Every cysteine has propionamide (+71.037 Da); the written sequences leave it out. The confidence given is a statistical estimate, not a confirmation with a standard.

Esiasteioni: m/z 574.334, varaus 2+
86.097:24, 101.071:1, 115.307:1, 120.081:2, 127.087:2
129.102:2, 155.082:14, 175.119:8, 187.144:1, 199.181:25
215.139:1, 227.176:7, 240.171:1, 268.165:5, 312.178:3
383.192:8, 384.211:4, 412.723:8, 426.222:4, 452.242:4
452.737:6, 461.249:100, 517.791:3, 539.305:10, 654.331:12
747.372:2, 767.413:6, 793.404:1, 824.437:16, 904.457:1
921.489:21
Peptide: LLPGLDLNHR
P(correct): 99%
PTMs: none | Molecular formula: C51H86N16O14 | Protein match: Neprilysin (MME, E1BPL8) | Location: 674-683 | Taxon: Bos taurus | Measured neutral mass: 1146.653 Da | Order not fixed by the main ion series: none
Explained peaks:
86.097:24 Imm-L/I, 101.071:1 ?, 115.307:1 ?, 120.081:2 ?, 127.087:2 int. PG-CO
129.102:2 ?, 155.082:14 int. PG, 175.119:8 y1, 187.144:1 ?, 199.181:25 a2
215.139:1 ?, 227.176:7 b2, 240.171:1 ?, 268.165:5 int. LPG, 312.178:3 y2
383.192:8 int. PGLD, 384.211:4 y6++, 412.723:8 y7++, 426.222:4 y3, 452.242:4 y8-H2O++
452.737:6 y8-NH3++, 461.249:100 y8++, 517.791:3 y9++, 539.305:10 y4, 654.331:12 y5
747.372:2 ?, 767.413:6 y6, 793.404:1 ?, 824.437:16 y7, 904.457:1 y8-NH3
921.489:21 y8

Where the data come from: Source organism: Bos taurus. Kidney cortex and medulla powder was lysed, separated by SDS-PAGE, and each lane cut into 10 slices for in-gel trypsin digestion. Peptides were run on EASY-nLC 1200 C18 nanoLC with a Q Exactive HF Orbitrap; slice data merged per animal. Sample details: strain: German Holstein; material: kidney cortex and medulla; medium: total mixed ration, 15% crude protein. The protease here was trypsin. The measurements were made on Q Exactive HF.